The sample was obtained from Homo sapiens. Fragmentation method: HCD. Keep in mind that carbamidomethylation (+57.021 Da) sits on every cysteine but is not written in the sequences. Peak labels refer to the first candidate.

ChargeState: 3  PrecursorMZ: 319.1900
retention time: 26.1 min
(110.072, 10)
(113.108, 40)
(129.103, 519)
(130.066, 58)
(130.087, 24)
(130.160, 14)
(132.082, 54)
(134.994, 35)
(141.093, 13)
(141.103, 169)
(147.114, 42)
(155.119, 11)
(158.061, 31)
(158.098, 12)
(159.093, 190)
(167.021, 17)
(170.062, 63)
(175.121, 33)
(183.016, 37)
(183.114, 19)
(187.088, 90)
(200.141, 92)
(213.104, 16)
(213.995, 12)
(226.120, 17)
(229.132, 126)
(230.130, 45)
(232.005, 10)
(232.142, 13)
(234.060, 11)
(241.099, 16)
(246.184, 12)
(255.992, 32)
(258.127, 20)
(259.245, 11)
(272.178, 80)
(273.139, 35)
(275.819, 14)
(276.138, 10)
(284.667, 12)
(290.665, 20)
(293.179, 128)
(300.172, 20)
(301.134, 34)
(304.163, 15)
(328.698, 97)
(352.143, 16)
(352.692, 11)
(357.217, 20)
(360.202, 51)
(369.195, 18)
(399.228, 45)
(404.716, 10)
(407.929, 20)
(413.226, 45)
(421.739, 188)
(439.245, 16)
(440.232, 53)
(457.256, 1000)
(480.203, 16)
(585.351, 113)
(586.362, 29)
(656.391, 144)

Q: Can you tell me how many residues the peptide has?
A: 8 amino acid residues.

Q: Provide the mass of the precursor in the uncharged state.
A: Take the m/z, subtract 1.00728, multiply what remains by 3, and you get 954.548 Da.

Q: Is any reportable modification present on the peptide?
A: No reportable modification.

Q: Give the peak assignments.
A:
m/z 175.121: y1
m/z 232.142: y2
m/z 360.202: y3
m/z 457.256: y4
m/z 229.132: y4²⁺
m/z 585.351: y5
m/z 293.179: y5²⁺
m/z 656.391: y6
m/z 328.698: y6²⁺
m/z 421.739: y7²⁺
m/z 300.172: b2
m/z 439.245: y4-H2O
m/z 440.232: y4-NH3
m/z 284.667: y5-NH3²⁺
m/z 413.226: y7-NH3²⁺
m/z 272.178: a2
m/z 200.141: internal-AK
m/z 226.120: internal-PQ
m/z 230.130: internal-WA-CO
m/z 258.127: internal-WA
m/z 159.093: immonium W

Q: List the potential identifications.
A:
1. LWAKPQGR, 99%

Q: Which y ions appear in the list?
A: y1, y2, y3, y4, y5, y6 and y7.